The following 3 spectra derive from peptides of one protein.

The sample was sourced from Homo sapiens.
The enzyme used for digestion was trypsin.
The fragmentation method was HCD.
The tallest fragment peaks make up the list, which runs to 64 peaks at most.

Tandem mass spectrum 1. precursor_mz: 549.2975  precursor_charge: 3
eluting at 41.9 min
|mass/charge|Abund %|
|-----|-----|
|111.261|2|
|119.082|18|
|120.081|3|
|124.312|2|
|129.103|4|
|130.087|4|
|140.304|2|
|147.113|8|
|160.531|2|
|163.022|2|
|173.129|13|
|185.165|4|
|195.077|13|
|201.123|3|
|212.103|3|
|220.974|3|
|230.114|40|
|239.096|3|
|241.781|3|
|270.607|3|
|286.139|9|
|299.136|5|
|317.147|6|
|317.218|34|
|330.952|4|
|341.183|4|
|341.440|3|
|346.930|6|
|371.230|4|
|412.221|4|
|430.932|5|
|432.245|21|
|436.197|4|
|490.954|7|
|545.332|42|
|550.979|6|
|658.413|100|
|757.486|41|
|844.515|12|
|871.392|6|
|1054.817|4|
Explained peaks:
  147.113 y1+
  317.218 y3+
  432.245 y4+
  545.332 y5+
  658.413 y6+
  757.486 y7+
  844.515 y8+
  230.114 b2+
  317.147 b3+
  129.103 y1-H2O+
  130.087 y1-NH3+
  212.103 b2-H2O+
  299.136 b3-H2O+
  412.221 b4-H2O+
  871.392 b9-H2O+
  173.129 internal SL-CO
  201.123 internal SL
  286.139 internal LDG
Likeliest peptide: TQSLGSNNSVILDGLK
Estimated confidence: very high

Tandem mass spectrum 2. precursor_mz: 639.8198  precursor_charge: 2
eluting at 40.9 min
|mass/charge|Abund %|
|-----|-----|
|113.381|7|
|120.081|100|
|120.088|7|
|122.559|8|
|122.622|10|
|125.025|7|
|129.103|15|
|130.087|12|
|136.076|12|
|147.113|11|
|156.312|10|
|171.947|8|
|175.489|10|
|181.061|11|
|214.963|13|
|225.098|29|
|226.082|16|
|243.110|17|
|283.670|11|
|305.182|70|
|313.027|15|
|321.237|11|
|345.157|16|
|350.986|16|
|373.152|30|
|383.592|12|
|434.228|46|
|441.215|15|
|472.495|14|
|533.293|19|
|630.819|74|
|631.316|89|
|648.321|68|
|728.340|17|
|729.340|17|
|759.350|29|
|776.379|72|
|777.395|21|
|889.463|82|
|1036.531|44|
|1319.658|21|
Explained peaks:
  147.113 y1+
  305.182 y3+
  434.228 y4+
  533.293 y5+
  648.321 y6+
  776.379 y7+
  889.463 y8+
  1036.531 y9+
  243.110 b2+
  631.316 b5+
  129.103 y1-H2O+
  130.087 y1-NH3+
  759.350 y7-NH3+
  225.098 b2-H2O+
  226.082 b2-NH3+
  373.152 b3-NH3+
  728.340 b6-H2O+
  630.819 prec-H2O++
  120.081 imm(F)
Likeliest peptide: QNFLQN(deam)VEGTK
Estimated confidence: very high

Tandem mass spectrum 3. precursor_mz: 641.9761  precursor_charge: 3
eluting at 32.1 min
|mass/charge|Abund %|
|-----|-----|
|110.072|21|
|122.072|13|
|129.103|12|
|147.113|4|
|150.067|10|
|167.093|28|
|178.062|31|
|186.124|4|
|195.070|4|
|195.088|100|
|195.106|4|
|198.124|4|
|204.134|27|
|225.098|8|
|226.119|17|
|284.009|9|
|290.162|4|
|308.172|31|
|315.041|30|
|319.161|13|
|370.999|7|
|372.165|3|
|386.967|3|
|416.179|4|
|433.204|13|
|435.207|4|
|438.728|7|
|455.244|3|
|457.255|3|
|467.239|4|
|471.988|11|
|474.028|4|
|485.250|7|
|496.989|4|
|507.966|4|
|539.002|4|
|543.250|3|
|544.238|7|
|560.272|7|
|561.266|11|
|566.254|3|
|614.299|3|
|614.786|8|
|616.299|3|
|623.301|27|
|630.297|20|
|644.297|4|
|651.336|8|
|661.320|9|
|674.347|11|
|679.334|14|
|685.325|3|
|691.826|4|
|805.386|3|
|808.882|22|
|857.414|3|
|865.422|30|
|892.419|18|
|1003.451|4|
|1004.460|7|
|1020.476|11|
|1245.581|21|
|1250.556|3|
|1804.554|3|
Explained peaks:
  147.113 y1+
  204.134 y2+
  319.161 y3+
  433.204 y4+
  561.266 y5+
  674.347 y6+
  805.386 y7+
  892.419 y8+
  1020.476 y9+
  1245.581 y11+
  623.301 y11++
  691.826 y12++
  808.882 y14++
  865.422 y15++
  195.088 b2+
  308.172 b3+
  455.244 b4+
  679.334 b6+
  560.272 b10++
  1250.556 b11+
  129.103 y1-H2O+
  186.124 y2-H2O+
  416.179 y4-NH3+
  543.250 y5-H2O+
  544.238 y5-NH3+
  1003.451 y9-NH3+
  566.254 y10-NH3++
  614.299 y11-H2O++
  614.786 y11-NH3++
  290.162 b3-H2O+
  661.320 b6-H2O+
  167.093 a2+
  651.336 a6+
  198.124 internal PQ-CO
  225.098 internal SH
  226.119 internal PQ
  372.165 internal FSH
  485.250 internal HLFS
  110.072 imm(H)
Likeliest peptide: GHLFSHPQQSMLQNDGK
Estimated confidence: very high

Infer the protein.
Storkhead-box protein 1 (STOX1, Q6ZVD7).

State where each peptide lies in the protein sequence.
GHLFSHPQQSMLQNDGK (580-596), TQSLGSNNSVILDGLK (942-957), QNFLQNVEGTK (960-970).

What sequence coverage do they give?
Of 989 residues, they cover 44 (4%).